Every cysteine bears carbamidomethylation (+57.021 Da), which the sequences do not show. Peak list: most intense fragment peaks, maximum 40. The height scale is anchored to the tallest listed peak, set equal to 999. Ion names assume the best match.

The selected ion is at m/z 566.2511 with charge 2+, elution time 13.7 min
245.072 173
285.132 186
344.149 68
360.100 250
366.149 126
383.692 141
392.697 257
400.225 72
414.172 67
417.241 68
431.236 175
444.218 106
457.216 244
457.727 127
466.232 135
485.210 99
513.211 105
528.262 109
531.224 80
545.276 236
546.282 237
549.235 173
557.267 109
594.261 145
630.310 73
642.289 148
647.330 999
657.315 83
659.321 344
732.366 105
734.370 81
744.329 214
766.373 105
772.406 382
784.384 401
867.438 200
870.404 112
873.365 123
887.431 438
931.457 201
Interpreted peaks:
431.24	y3 +HFK
545.28	y4 +N
659.32	y5 +N
772.41	y6 +L
887.43	y7 +D
444.22	y7^2+
245.07	b2 +DE
360.10	b3 +D
642.29	y5-17
870.40	y7-17
366.15	internal-NNH
Best hit: DEDLNNHFK (99%)
Cleavages seen: 5 of 8; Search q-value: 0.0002; Specificity: one end was not made by the enzyme; Order not fixed by the main ion series: D1-E2, H7-K9

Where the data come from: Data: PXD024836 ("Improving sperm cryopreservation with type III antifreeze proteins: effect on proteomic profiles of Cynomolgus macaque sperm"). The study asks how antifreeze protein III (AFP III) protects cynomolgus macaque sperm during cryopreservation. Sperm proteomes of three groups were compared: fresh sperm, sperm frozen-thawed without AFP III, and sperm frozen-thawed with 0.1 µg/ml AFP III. Conditions of this sample: organism: Macaca fascicularis; material: sperm. Digest: trypsin. Spectra were acquired on timsTOF Pro.